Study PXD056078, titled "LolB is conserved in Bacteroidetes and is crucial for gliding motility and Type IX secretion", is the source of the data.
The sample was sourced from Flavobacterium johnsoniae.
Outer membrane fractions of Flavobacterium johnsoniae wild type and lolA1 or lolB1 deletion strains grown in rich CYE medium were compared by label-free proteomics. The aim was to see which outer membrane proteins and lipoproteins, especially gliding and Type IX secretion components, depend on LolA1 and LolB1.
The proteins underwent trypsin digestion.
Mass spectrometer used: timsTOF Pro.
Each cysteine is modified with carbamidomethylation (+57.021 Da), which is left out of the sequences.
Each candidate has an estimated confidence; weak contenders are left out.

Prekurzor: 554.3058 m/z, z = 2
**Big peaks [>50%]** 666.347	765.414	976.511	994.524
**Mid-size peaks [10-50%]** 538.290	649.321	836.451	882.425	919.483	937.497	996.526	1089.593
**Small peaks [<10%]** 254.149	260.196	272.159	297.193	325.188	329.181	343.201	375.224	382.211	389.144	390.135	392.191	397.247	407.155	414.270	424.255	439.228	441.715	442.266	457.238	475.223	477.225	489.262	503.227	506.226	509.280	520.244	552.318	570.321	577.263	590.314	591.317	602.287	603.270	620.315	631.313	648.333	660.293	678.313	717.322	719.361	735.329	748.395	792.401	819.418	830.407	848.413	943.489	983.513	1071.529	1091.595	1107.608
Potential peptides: {"IGTAVQYDLK": "firm"}
Formula: C50H82N12O16; Monoisotopic mass: 1106.5972 Da; Mass error: -0.1 ppm; Explained intensity: 77%; Cleavages seen: 8 of 9; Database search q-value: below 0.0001; Protein match: CarboxypepD_reg-like domain-containing protein (SAMN05444388_103111, A0A1M5KKC6); Position in protein: 671-680; Precursor neutral mass: 1106.597 Da
Assignments: 254.15 -> b3-18 | 260.20 -> y2 | 272.16 -> b3 | 325.19 -> b4-18 | 329.18 -> GTAV internal | 343.20 -> b4 | 375.22 -> y3 | 407.16 -> QYD internal | 414.27 -> a5 | 424.26 -> b5-18 | 442.27 -> b5 | 506.23 -> VQYD internal | 520.24 -> QYDL internal | 538.29 -> y4 | 552.32 -> b6-18 | 570.32 -> b6 | 648.33 -> y5-18 | 649.32 -> y5-17 | 666.35 -> y5 | 748.40 -> y6-17 | 765.41 -> y6 | 819.42 -> y7-17 | 830.41 -> b8-18 | 836.45 -> y7 | 848.41 -> b8 | 919.48 -> y8-18 | 937.50 -> y8 | 943.49 -> b9-18 | 976.51 -> y9-18 | 994.52 -> y9 | 1107.61 -> p